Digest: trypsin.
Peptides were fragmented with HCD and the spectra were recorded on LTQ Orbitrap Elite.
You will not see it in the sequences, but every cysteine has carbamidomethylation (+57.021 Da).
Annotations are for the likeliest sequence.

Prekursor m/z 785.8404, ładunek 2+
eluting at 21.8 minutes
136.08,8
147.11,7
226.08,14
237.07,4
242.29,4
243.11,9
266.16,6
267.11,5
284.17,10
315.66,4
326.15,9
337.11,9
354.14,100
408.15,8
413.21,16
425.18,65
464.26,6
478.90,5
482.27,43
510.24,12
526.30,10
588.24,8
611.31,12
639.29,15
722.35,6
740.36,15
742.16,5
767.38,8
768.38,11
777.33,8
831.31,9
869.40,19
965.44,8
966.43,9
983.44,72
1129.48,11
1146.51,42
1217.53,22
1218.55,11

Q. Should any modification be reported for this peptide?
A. Yes, record cyclisation to pyroglutamate on the N-terminus.

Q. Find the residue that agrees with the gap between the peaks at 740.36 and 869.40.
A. Difference 129.04, in line with glutamate (E) (residue mass 129.04).

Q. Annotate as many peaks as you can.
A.
ion	m/z
y1	147.11
y2	284.17
y4	482.27
y5	611.31
y6	740.36
y7	869.40
y8	983.44
y9	1146.51
y10	1217.53
b2	226.08
b3	354.14
b4	425.18
b5	588.24
b7	831.31
y2-H2O	266.16
y4-H2O	464.26
y6-H2O	722.35
y8-H2O	965.44
y9-NH3	1129.48
b3-NH3	337.11
b4-NH3	408.15
a3	326.15
precursor-NH3^2	777.33
internal NQ	243.11
immonium Y	136.08

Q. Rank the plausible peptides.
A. (pyro)-QNQAYNEEEPTHK - near certain